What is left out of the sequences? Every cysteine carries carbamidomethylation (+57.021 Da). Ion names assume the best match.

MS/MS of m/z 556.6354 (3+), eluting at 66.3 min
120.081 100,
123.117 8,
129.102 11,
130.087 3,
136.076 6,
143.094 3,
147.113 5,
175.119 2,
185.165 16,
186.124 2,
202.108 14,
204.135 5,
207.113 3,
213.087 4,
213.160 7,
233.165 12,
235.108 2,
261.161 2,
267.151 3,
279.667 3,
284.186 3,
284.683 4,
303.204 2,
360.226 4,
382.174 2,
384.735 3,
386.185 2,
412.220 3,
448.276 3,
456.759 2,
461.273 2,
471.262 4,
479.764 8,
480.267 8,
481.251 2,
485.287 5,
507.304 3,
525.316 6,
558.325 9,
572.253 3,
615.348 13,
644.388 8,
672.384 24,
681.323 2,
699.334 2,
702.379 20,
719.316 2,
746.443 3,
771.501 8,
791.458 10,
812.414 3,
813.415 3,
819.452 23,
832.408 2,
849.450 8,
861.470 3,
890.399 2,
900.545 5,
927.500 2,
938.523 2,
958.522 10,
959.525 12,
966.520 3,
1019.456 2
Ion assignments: 147.113 (y1), 204.135 (y2), 303.204 (y3), 360.226 (y4), 461.273 (y5), 558.325 (y6), 279.667 (y6^2), 615.348 (y7), 702.379 (y8), 849.450 (y9), 525.316 (b5), 672.384 (b6), 819.452 (b7), 966.520 (b8), 129.102 (y1-H2O), 130.087 (y1-NH3), 186.124 (y2-H2O), 175.119 (b3-H2O^2), 507.304 (b5-H2O), 644.388 (a6), 791.458 (a7), 938.523 (a8), 207.113 (int SF-CO), 235.108 (int SF), 412.220 (int PTGVG), 120.081 (imm. F)
Top hit: RPIASFFFSGPTGVGK - 99%
Molecular formula: C79H118N20O20
Theoretical neutral mass: 1666.8831 Da
Precursor mass error: +0.7 ppm
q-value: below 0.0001
Protein's organism: Ectocarpus siliculosus
Precursor neutral mass: 1666.884 Da
Order not fixed by the main ion series: R1-S5

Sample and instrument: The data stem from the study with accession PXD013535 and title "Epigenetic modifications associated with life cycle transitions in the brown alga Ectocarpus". Derived from Ectocarpus siliculosus. Conditions of this sample: strain: Ec32; material: histones from isolated nuclei; extract: acid-extracted histones, SDS-PAGE gel band, protease digest. Digestion protease: trypsin. How were the spectra acquired? On Q Exactive HF-X, using HCD.